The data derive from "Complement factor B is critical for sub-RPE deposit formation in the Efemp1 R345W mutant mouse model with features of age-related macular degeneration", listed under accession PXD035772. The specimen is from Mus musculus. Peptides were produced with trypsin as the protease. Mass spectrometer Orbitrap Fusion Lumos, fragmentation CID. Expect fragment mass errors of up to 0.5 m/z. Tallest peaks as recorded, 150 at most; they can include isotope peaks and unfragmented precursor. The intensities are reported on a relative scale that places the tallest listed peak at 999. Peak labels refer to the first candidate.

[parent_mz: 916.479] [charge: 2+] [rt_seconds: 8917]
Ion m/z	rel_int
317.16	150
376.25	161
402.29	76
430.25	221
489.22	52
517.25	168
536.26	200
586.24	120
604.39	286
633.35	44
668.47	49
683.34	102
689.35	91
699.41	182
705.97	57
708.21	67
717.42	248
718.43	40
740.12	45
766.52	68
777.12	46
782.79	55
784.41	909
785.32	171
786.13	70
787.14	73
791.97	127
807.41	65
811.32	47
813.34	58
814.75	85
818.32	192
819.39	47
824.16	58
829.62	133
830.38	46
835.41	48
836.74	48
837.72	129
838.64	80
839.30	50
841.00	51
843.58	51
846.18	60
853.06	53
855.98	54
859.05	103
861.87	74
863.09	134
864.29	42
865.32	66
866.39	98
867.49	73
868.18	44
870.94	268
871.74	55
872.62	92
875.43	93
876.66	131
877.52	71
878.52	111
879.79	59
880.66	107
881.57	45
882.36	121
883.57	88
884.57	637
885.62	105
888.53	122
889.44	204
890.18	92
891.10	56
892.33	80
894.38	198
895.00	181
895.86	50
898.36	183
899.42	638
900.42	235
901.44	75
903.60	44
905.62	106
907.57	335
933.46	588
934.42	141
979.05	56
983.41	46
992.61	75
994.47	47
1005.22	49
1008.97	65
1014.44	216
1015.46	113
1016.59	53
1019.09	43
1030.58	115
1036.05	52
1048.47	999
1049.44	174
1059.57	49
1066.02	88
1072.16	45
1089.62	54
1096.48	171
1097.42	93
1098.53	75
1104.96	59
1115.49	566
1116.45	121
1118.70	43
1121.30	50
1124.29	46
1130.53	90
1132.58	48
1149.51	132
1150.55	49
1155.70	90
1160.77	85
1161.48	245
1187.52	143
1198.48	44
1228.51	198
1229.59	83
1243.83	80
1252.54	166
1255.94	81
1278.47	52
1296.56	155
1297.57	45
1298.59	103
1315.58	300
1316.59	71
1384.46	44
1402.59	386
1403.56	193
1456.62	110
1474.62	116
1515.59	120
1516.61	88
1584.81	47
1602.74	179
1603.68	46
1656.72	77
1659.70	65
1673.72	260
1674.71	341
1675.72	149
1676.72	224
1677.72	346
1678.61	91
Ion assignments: 376.25 (y1), 536.26 (y2), 683.34 (y3), 784.41 (y4), 899.42 (y5), 1014.44 (y6), 1115.49 (y7), 1228.51 (y8), 1315.58 (y9), 1402.59 (y10), 1515.59 (y11), 317.16 (b1), 430.25 (b2), 517.25 (b3), 604.39 (b4), 717.42 (b5), 818.32 (b6), 933.46 (b7), 1048.47 (b8), 1149.51 (b9), 1296.56 (b10), 1456.62 (b11), 882.36 (y5-17), 1298.59 (y9-17), 586.24 (b4-18), 699.41 (b5-18), 1030.58 (b8-18), 402.29 (a2), 489.22 (a3), 689.35 (a5), 907.57 (prec-18^2), 718.43 (b5+i), 785.32 (y4+i), 819.39 (b6+i), 900.42 (y5+i), 934.42 (b7+i), 1015.46 (y6+i), 1049.44 (b8+i), 1116.45 (y7+i), 1150.55 (b9+i), 1229.59 (y8+i), 1316.59 (y9+i), 1403.56 (y10+i), 1516.61 (y11+i)
Putative peptide: [+229.1629]-SISSLTDDTFC[+57.0215]K[+229.1629]
Conf.: firm
Alternative assignments: -
Molecular formula: C73[13C]8H132N16[15N]2O27S | Theoretical neutral mass: 1830.9439 Da | Explained intensity: 49% | Source protein: Mimecan (Ogn, Q62000) | Organism: Mus musculus | Cleavage: one end was not made by the enzyme | Stretches of unproven order: none